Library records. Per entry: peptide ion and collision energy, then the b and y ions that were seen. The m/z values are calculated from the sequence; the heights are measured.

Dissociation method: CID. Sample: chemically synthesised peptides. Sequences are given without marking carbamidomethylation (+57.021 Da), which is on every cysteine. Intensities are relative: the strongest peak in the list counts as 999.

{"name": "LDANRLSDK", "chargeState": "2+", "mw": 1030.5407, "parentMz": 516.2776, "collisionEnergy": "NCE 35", "ms2": [[402.222,999,"y7^2+"],[885.442,261,"b8"],[459.736,193,"y8^2+"],[803.437,104,"y7"],[770.416,79,"b7"],[683.383,66,"b6"],[570.299,53,"b5"],[349.172,50,"y3"],[229.118,50,"b2"],[262.140,44,"y2"],[918.464,44,"y8"],[462.256,40,"y4"],[732.400,38,"y6"],[618.357,22,"y5"],[147.113,13,"y1"],[342.195,11,"b6^2+"],[443.225,9,"b8^2+"],[300.155,9,"b3"],[366.704,9,"y6^2+"],[414.198,5,"b4"],[385.711,3,"b7^2+"],[309.682,1,"y5^2+"],[231.632,1,"y4^2+"]]}

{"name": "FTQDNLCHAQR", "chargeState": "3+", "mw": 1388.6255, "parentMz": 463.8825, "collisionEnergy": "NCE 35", "ms2": [[571.262,999,"y9^2+"],[621.786,692,"y10^2+"],[507.233,293,"y8^2+"],[249.123,221,"b2"],[449.719,193,"y7^2+"],[511.274,54,"y4"],[336.156,46,"y5^2+"],[392.698,43,"y6^2+"],[374.215,42,"y3"],[671.304,27,"y5"],[492.209,25,"b4"],[256.140,21,"y4^2+"],[303.178,18,"y2"],[606.252,13,"b5"],[377.182,10,"b3"],[175.119,9,"y1"],[719.336,7,"b6"],[544.235,7,"b9^2+"],[898.431,7,"y7"],[784.388,5,"y6"],[1013.458,4,"y8"],[879.367,3,"b7"],[1087.463,1,"b9"],[152.092,1,"y2^2+"]]}

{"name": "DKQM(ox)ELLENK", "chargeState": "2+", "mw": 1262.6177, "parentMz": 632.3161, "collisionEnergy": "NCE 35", "ms2": [[574.803,999,"y9^2+"],[1003.477,862,"b8"],[1020.503,535,"y8"],[261.156,508,"y2"],[503.282,487,"y4"],[372.188,445,"b3"],[874.434,442,"b7"],[892.444,415,"y7"],[616.366,352,"y5"],[244.129,290,"b2"],[761.350,287,"b6"],[390.198,273,"y3"],[745.409,221,"y6"],[1117.519,164,"b9"],[648.266,101,"b5"],[502.242,92,"b8^2+"],[373.208,90,"y6^2+"],[519.223,75,"b4"],[510.755,67,"y8^2+"],[437.721,27,"b7^2+"],[381.179,8,"b6^2+"],[308.687,4,"y5^2+"],[446.726,3,"y7^2+"]]}

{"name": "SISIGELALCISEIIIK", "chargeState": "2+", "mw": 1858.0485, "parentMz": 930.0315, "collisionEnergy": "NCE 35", "ms2": [[975.554,999,"y8"],[1088.638,788,"y9"],[886.516,633,"y16^2+"],[1159.676,614,"y10"],[702.440,481,"y6"],[884.509,469,"b9"],[1272.760,429,"y11"],[615.408,420,"y5"],[786.457,418,"y14^2+"],[815.524,379,"y7"],[771.425,296,"b8"],[486.365,262,"y4"],[373.281,258,"y3"],[829.974,249,"y15^2+"],[700.388,184,"b7"],[1373.698,166,"b13"],[1458.824,163,"y13"],[1486.782,150,"b14"],[1157.623,142,"b11"],[1244.656,142,"b12"],[1712.950,127,"b16"],[1401.802,118,"y12"],[587.304,109,"b6"],[1599.866,106,"b15"],[701.405,93,"y12^2+"],[401.239,90,"b4"],[488.281,76,"y8^2+"],[1044.539,76,"b10"],[458.261,61,"b5"],[580.341,52,"y10^2+"],[288.155,27,"b3"],[260.197,19,"y2"],[1571.908,11,"y14"]]}

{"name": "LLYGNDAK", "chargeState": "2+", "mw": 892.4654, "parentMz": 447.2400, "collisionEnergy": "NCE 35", "ms2": [[667.305,999,"y6"],[227.175,285,"b2"],[504.241,102,"y5"],[390.239,46,"b3"],[334.156,35,"y6^2+"],[676.330,35,"b6"],[218.150,34,"y2"],[780.389,28,"y7"],[147.113,3,"y1"],[747.367,3,"b7"],[333.177,2,"y3"],[561.303,1,"b5"]]}

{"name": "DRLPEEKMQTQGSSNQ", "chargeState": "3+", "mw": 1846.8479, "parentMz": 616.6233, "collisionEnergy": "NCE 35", "ms2": [[851.397,999,"b15^2+"],[678.832,426,"b11^2+"],[750.859,383,"b13^2+"],[794.375,371,"b14^2+"],[564.279,236,"b9^2+"],[740.357,144,"b6"],[707.343,123,"b12^2+"],[492.205,99,"y5"],[500.250,93,"b8^2+"],[721.311,86,"y7"],[434.730,75,"b7^2+"],[435.183,75,"y4"],[385.219,56,"b3"],[868.452,34,"b7"],[554.756,30,"y10^2+"],[261.119,28,"y2"],[482.272,27,"b4"],[348.151,27,"y3"],[732.325,27,"y13^2+"],[980.410,26,"y9"],[272.135,24,"b2"],[611.315,21,"b5"],[788.867,18,"y14^2+"],[683.799,14,"y12^2+"],[849.370,14,"y8"],[370.682,8,"b6^2+"],[999.493,5,"b8"],[306.161,4,"b5^2+"],[620.263,4,"y6"],[1127.551,2,"b9"],[619.278,2,"y11^2+"],[1108.505,1,"y10"],[193.113,1,"b3^2+"],[1228.599,1,"b10"]]}

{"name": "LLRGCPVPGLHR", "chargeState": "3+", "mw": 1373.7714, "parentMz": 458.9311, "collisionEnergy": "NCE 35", "ms2": [[579.336,999,"y5"],[398.729,555,"b7^2+"],[290.172,264,"y5^2+"],[796.450,93,"b7"],[349.194,87,"b6^2+"],[600.329,54,"b5"],[482.283,41,"y4"],[227.175,30,"b2"],[440.298,22,"b4"],[447.255,21,"b8^2+"],[425.262,11,"y3"],[175.119,9,"y1"],[312.178,8,"y2"],[300.668,7,"b5^2+"],[388.232,6,"y7^2+"],[631.351,6,"y11^2+"],[383.277,4,"b3"],[532.308,4,"b10^2+"],[678.405,3,"y6"],[697.381,2,"b6"],[213.135,2,"y3^2+"],[496.758,2,"y9^2+"],[475.766,2,"b9^2+"],[775.457,2,"y7"],[241.645,1,"y4^2+"],[950.524,1,"b9"],[1063.608,1,"b10"]]}

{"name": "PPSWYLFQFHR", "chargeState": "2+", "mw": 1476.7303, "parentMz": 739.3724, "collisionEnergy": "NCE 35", "ms2": [[690.846,999,"y10^2+"],[847.457,351,"y6"],[1010.521,321,"y7"],[734.373,247,"y5"],[642.320,192,"y9^2+"],[1303.626,138,"b10"],[587.305,133,"y4"],[1283.632,129,"y9"],[459.246,121,"y3"],[1196.600,106,"y8"],[598.804,90,"y8^2+"],[631.287,87,"b5"],[1380.685,81,"y10"],[468.224,64,"b4"],[312.178,63,"y2"],[1019.499,42,"b8"],[282.145,41,"b3"],[1166.567,38,"b9"],[505.764,32,"y7^2+"],[891.440,30,"b7"],[652.317,29,"b10^2+"],[424.232,15,"y6^2+"],[744.372,14,"b6"]]}